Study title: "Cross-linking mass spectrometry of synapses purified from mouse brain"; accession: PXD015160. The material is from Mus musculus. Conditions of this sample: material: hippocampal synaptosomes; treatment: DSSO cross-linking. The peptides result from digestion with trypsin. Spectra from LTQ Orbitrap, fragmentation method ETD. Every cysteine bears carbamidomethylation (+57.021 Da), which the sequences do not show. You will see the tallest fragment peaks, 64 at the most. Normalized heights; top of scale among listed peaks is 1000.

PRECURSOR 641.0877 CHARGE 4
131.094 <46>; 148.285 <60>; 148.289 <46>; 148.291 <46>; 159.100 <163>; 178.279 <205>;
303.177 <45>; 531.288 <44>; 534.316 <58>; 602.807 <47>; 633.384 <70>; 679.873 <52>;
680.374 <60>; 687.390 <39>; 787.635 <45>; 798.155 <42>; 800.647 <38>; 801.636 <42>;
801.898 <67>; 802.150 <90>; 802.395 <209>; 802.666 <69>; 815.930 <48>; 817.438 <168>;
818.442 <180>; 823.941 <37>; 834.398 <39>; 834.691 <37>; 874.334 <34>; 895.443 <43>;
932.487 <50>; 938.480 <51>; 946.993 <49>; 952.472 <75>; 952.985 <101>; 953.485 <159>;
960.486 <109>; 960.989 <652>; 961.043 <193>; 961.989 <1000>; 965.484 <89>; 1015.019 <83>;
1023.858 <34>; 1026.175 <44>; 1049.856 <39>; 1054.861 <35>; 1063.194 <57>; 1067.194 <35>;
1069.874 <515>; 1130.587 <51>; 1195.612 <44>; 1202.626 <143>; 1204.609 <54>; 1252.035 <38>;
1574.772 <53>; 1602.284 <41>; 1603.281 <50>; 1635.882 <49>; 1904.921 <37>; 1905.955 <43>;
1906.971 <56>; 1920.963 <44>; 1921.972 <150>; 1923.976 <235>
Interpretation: REEVRGTSALLENPDTGSVYVLR
P(correct): 0.90
Modifications: none
Calculated mass: 2560.3245 Da
Precursor mass error: -1.1 ppm
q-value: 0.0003
Precursor neutral mass: 2560.322 Da
Residues whose order the peaks leave open: R1-E2, E3-V4, G6-S8, A9-E12, N13-S18, Y20-L22
Annotation:
| m/z | ion |
|---|---|
| 159.100 | z1 |
| 303.177 | c2 |
| 531.288 | c4 |
| 534.316 | z4 |
| 602.807 | z11++ |
| 633.384 | z5 |
| 679.873 | c12++ |
| 680.374 | c12++ iso1 |
| 687.390 | c5 |
| 815.930 | z15++ |
| 932.487 | c8 |
| 938.480 | z18++ |
| 965.484 | c18++ |
| 1015.019 | c19++ |
| 1130.587 | z21++ |
| 1202.626 | c22++ |
| 1204.609 | z11 |